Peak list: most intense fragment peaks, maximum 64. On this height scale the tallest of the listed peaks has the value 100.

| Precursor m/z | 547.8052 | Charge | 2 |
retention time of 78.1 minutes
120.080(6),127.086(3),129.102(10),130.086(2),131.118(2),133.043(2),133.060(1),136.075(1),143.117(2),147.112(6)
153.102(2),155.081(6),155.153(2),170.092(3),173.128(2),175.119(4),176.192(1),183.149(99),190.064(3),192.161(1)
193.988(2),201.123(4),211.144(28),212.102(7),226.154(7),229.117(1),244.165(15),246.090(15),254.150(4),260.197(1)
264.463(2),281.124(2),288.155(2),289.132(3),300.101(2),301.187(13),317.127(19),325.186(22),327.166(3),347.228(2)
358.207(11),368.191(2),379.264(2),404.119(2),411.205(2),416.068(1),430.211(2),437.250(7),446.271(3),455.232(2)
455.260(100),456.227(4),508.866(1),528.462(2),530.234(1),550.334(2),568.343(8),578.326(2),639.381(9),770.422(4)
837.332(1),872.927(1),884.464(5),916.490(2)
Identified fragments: 127.09 -> PG-CO internal | 129.10 -> y1-H2O | 130.09 -> y1-NH3 | 147.11 -> y1 | 155.08 -> PG internal | 183.15 -> a2 | 211.14 -> b2 | 212.10 -> PGG internal | 226.15 -> y2-H2O | 244.17 -> y2 | 246.09 -> NM internal | 301.19 -> y3 | 317.13 -> NMA internal | 325.19 -> b3 | 358.21 -> y4 | 430.21 -> LNMA internal | 455.26 -> y5 | 456.23 -> b4 | 568.34 -> y6 | 639.38 -> y7 | 770.42 -> y8 | 884.46 -> y9
Top hit: (+26.02)-ALNMAIPGGPK (strong, 90%)
Share of listed intensity explained: 81% | Bond coverage: 9 of 10

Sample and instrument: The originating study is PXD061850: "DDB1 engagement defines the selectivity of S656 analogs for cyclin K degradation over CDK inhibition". Taxonomy: Homo sapiens. Conditions of this sample: strain: OCI-AML5; material: cells. Proteolytic enzyme: trypsin. The fragmentation method was HCD, and the measurements were made on Q Exactive HF.